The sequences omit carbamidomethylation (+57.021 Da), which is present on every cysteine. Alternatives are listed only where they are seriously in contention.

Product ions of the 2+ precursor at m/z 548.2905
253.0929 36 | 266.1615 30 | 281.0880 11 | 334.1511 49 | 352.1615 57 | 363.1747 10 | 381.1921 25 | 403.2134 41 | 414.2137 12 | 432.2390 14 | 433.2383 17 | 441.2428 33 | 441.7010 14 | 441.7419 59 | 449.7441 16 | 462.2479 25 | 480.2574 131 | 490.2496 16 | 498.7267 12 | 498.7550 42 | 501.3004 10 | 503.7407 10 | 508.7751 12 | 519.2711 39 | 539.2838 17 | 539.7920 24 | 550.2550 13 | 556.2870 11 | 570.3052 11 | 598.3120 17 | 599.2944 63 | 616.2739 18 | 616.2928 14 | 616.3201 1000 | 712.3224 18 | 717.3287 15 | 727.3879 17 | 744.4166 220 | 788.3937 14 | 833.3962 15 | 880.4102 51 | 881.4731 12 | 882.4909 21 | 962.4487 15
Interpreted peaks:
253.0929	DH internal
266.1615	HK internal
334.1511	b3-18
352.1615	b3
432.2390	y3
441.2428	y7^2
462.2479	b4-18
480.2574	b4
498.7550	y8^2
519.2711	y4
539.2838	prec-18^2
598.3120	y5-18
599.2944	y5-17
616.3201	y5
727.3879	y6-17
744.4166	y6
881.4731	y7
Possible peptides:
#1 VDHKPSAWR (99%)
Mods: none | Calculated mass: 1094.5621 Da | Precursor error: +3.9 ppm | Share of listed intensity explained: 78% | Backbone bonds with an ion: 6 of 8 | Neutral mass: 1094.566 Da | Order not shown by the fragments: A7-R9

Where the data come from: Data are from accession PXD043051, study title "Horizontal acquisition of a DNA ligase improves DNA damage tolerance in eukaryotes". Derived from Adineta vaga. Sample conditions: material: whole animal soluble protein extract. Enzymatic digestion was performed using trypsin. Analysis was carried out on timsTOF Pro.